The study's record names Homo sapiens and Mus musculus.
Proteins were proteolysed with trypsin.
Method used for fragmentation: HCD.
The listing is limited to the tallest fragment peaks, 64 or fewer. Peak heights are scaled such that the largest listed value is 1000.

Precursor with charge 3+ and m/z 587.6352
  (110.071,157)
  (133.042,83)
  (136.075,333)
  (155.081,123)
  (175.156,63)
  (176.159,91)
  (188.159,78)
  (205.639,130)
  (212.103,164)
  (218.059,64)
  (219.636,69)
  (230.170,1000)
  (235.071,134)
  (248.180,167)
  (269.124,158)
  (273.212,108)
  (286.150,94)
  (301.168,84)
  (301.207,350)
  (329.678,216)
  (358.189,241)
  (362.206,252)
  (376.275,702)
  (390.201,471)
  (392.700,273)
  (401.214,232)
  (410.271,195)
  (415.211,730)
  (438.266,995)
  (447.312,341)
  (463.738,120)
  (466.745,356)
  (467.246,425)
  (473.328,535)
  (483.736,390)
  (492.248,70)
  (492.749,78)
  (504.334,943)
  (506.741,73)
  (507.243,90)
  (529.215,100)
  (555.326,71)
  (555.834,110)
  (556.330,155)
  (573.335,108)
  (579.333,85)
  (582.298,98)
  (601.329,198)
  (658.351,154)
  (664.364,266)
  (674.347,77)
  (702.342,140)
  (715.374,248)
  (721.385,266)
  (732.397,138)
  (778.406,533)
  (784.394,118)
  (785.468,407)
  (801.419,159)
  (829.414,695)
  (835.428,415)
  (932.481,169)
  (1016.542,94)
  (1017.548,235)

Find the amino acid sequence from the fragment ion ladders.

Precursor m/z = 587.6352, charge = 3+, neutral mass = 1759.884 Da.

From the C-terminus, the y series, with water plus one proton (19.018) as its origin:
y1 376.275: +357.257 = K(+229.16)
y2 447.312: +71.037 = A
y3 504.334: +57.022 = G
y4 664.364: +160.030 = C(+57.02)
y5 721.385: +57.021 = G
y6 778.406: +57.021 = G
y7 835.428: +57.022 = G
y8 932.481: +97.053 = P
From the final y ion to the full peptide (MH+): 828.41 = an unassigned stretch

From a start of one proton (1.007), the b ions read from the N-terminal end:
b1 301.207: +300.200 = A with the terminal +229.16
b2 438.266: +137.059 = H
b3 601.329: +163.063 = Y
b4 658.351: +57.022 = G
b5 715.374: +57.023 = G
b6 829.414: +114.040 = N

The matching sequence is [TMT6plex]-AHYGGNPGGGC[Carbamidomethyl]GAK[TMT6plex], which has a calculated mass of 1759.883 Da.

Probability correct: 99%
Assigned peaks:
110.071 → immonium H
133.042 → immonium C(cam)
136.075 → immonium Y
155.081 → int. PG
212.103 → int. NP
218.059 → int. GC[Carbamidomethyl]
219.636 → b2++
230.170 → tag ion
269.124 → int. GNP
273.212 → a1
301.168 → b3++
301.207 → b1
329.678 → b4++
358.189 → b5++
376.275 → y1
410.271 → a2
415.211 → b6++
438.266 → b2
447.312 → y2
463.738 → b7++
466.745 → y8++
483.736 → b8-NH3++
492.248 → b8++
492.749 → b8++ M+1
504.334 → y3
573.335 → a3
601.329 → b3
658.351 → b4
664.364 → y4
715.374 → b5
721.385 → y5
778.406 → y6
801.419 → a6
829.414 → b6
835.428 → y7
932.481 → y8